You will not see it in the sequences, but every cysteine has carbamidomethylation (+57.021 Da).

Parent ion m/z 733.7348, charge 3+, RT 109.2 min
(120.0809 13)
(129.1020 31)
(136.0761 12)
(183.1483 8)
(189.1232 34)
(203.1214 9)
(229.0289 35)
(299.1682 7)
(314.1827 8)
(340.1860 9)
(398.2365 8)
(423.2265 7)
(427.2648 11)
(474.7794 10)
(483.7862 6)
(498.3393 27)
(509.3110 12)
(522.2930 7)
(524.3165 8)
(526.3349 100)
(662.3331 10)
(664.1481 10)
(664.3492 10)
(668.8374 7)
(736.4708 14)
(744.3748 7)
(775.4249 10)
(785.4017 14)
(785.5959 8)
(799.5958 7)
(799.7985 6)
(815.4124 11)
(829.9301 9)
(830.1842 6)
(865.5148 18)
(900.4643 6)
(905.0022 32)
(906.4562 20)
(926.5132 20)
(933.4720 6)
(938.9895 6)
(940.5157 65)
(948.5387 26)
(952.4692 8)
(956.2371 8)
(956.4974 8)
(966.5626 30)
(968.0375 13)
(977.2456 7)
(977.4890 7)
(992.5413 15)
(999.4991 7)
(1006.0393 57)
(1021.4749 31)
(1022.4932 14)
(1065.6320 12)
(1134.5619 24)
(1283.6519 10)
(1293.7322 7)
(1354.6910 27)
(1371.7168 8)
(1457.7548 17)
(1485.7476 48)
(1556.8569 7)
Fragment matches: y2 = 189.1232, b3 = 314.1827, int PLE = 340.1860, b4 = 427.2648, b9-H2O++ = 474.7794, b9++ = 483.7862, a5 = 498.3393, b5-NH3 = 509.3110, b10-H2O++ = 524.3165, b5 = 526.3349, y6 = 662.3331, b7 = 736.4708, b8 = 865.5148, b16++ = 905.0022, y8 = 906.4562, b17++ = 940.5157, b9 = 966.5626, b18++ = 1006.0393, y9 = 1021.4749, b10 = 1065.6320, y10 = 1134.5619, b12 = 1293.7322
Best hit: KGQLVPLETVLDMLRDAMVA (0.99)
Monoisotopic mass: 2198.1803 Da; Precursor error: +1.0 ppm; Bonds covered: 13 of 19; Organism: Homo sapiens; Precursor neutral mass: 2198.183 Da; Order taken from the database: K1-Q3, P6-L7, M13-L14, R15-D16, V19-A20

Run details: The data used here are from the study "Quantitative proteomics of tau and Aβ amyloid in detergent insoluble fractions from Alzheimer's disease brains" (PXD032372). Species sampled: Homo sapiens. Sample conditions: material: frontal cortex; clinical group: Alzheimer's disease. Cleaved with Lys-N. Data were collected with HCD fragmentation on Orbitrap Eclipse.